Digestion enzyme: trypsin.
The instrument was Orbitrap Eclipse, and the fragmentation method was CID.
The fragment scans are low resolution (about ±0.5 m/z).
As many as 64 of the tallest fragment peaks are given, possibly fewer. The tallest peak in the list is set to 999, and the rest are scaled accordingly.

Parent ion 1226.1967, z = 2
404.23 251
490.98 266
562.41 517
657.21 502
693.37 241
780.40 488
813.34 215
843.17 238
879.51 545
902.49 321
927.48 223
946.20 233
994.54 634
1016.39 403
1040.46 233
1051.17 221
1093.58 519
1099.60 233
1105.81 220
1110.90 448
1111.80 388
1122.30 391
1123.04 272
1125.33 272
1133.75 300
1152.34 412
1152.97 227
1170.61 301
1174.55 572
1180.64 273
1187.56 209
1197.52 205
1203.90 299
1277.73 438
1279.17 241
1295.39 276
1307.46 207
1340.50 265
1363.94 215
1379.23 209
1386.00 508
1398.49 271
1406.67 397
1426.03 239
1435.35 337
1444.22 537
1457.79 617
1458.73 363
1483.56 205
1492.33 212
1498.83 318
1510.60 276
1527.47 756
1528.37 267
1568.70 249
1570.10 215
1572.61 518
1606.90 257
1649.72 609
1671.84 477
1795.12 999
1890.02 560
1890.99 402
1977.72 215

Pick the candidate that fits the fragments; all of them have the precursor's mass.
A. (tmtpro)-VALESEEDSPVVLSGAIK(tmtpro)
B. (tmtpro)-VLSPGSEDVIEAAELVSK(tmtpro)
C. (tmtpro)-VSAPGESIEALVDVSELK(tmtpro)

(tmtpro)-VSAPGESIEALVDVSELK(tmtpro) (C).

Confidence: confident, 99%
Annotation: b1 = 404.23; b3 = 562.41; y3 = 693.37; y4 = 780.40; y5 = 879.51; y6 = 994.54; y7 = 1093.58; b9 = 1174.55; y9 = 1277.73; y10 = 1406.67; b12 = 1457.79; b12 isotope = 1458.73; y12 = 1606.90; b14 = 1671.84; y15 = 1890.02; y15 isotope = 1890.99